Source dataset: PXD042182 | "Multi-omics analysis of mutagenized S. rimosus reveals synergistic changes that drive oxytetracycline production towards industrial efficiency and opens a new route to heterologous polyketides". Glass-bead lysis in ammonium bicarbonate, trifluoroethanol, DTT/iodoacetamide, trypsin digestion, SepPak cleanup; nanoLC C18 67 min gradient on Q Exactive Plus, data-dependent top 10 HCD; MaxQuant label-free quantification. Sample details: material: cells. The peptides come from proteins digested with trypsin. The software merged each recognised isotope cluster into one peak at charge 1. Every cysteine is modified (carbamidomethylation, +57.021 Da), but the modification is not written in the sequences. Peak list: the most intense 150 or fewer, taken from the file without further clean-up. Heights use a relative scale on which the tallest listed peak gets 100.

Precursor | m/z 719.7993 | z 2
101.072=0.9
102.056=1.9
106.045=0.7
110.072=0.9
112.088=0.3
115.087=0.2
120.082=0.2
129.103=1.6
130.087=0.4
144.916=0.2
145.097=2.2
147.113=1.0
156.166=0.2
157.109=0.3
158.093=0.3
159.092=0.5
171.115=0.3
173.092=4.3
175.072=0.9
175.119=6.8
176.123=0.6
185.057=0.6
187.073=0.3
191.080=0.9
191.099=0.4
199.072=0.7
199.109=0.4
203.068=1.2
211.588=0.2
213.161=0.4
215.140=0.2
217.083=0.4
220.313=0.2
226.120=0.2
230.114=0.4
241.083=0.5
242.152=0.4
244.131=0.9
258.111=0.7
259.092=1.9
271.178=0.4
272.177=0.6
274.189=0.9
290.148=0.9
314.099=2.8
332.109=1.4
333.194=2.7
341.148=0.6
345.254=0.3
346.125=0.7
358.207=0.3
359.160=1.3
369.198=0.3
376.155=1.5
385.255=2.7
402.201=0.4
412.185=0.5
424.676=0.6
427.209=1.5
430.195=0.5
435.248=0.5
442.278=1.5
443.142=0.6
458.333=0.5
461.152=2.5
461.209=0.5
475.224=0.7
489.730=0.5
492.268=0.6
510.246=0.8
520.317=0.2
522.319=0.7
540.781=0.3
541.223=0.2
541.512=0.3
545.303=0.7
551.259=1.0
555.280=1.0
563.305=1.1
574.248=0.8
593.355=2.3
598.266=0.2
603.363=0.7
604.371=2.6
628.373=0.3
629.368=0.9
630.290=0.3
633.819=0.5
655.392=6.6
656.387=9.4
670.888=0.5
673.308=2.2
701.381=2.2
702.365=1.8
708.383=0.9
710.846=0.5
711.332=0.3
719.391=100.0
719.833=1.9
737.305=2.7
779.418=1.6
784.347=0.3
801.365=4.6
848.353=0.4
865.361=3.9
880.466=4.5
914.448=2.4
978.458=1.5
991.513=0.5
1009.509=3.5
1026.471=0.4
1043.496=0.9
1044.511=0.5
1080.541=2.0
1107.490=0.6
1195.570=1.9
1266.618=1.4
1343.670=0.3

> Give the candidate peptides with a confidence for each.
#1 DSEEIQYM[+15.9949]HDR (0.99)

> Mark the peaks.
* 101.072 = Q immonium
* 102.056 = E immonium
* 110.072 = H immonium
* 112.088 = R-NH3 immonium
* 157.109 = y1-H2O
* 158.093 = y1-NH3
* 175.072 = a2
* 175.119 = y1
* 176.123 = y1+i
* 185.057 = b2-H2O
* 203.068 = b2
* 290.148 = y2
* 314.099 = b3-H2O
* 332.109 = b3
* 346.125 = internal SEE
* 424.676 = y6-NH3^2
* 427.209 = y3
* 443.142 = b4-H2O
* 461.152 = b4
* 489.730 = y7^2
* 510.246 = y4-CH4SO
* 574.248 = y4
* 673.308 = y5-CH4SO
* 737.305 = y5
* 801.365 = y6-CH4SO
* 848.353 = y6-NH3
* 865.361 = b7
* 914.448 = y7-CH4SO
* 978.458 = y7
* 1043.496 = y8-CH4SO
* 1107.490 = y8

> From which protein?
Pyruvate dehydrogenase E1 component (aceE1, A0ABY3Z6V9), residues 461 to 471.